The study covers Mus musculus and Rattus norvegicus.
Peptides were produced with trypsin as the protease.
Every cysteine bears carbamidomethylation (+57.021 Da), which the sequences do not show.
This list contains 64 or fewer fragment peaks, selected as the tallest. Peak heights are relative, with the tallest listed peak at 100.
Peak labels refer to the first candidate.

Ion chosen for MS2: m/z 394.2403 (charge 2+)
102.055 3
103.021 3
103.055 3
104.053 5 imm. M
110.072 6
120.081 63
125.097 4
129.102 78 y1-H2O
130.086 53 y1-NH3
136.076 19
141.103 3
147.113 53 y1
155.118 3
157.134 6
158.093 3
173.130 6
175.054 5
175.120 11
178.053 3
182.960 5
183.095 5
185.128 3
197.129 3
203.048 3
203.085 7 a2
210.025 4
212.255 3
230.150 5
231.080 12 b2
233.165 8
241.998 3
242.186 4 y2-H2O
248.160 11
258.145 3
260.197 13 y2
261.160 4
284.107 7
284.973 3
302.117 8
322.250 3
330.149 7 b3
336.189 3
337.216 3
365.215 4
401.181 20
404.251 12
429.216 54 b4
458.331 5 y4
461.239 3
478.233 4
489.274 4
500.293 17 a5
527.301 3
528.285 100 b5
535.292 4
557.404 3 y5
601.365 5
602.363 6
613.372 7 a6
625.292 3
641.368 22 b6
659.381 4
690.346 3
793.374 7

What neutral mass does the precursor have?
Evaluating 2 × (m/z − 1.00728) gives 786.466 Da.

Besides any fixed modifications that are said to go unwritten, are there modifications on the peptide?
Yes. Reportable: oxidation on M1 and dehydration on T2.

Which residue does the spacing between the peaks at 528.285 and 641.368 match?
The match is leucine or isoleucine (L/I): gap 113.083, residue mass 113.084.

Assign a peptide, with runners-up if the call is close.
M(ox)T(-h2o)VVVLK
Probability: 0.90
Lower-ranked matches: none in contention

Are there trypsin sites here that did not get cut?
Zero.